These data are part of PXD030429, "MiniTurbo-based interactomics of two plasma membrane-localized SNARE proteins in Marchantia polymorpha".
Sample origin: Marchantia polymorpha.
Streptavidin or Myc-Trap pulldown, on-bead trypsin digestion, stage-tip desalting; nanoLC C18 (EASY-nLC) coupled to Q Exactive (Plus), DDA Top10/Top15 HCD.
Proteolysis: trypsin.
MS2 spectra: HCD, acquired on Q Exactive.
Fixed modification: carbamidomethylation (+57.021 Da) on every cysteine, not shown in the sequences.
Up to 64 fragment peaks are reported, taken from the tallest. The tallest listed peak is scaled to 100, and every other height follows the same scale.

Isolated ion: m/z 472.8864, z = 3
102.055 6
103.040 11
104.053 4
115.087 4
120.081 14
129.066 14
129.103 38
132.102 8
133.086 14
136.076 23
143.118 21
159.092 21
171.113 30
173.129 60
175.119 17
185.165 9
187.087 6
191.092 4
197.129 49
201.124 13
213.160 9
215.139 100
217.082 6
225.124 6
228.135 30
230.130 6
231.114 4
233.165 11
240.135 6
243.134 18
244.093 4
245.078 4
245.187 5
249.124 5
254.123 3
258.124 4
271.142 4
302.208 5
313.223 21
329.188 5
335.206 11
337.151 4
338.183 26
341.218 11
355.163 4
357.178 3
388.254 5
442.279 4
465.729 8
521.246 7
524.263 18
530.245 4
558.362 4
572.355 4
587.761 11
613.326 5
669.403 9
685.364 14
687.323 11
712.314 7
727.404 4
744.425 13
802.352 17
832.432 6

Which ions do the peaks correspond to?
175.119 y1, 338.183 y2, 524.263 y3, 687.323 y4, 802.352 y5, 465.729 y6++, 530.245 y7++, 587.761 y8++, 243.134 b2, 254.123 y3-NH3++, 521.246 y7-H2O++, 225.124 b2-H2O, 712.314 b6-H2O, 102.055 a1, 215.139 a2, 136.076 imm Y, 159.092 imm W

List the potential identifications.
EIDEKDYWYR [near certain]

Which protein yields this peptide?
Coatomer subunit alpha (AXG93_3671s1210, A0A176WJ72), residues 670 to 679; the same sequence is also encoded elsewhere (other genes: 1).

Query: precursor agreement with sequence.
Theory gives m/z 472.8859; the error is then +1.1 ppm.

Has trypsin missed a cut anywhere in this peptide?
The enzyme failed to cut after K5, giving a count of 1.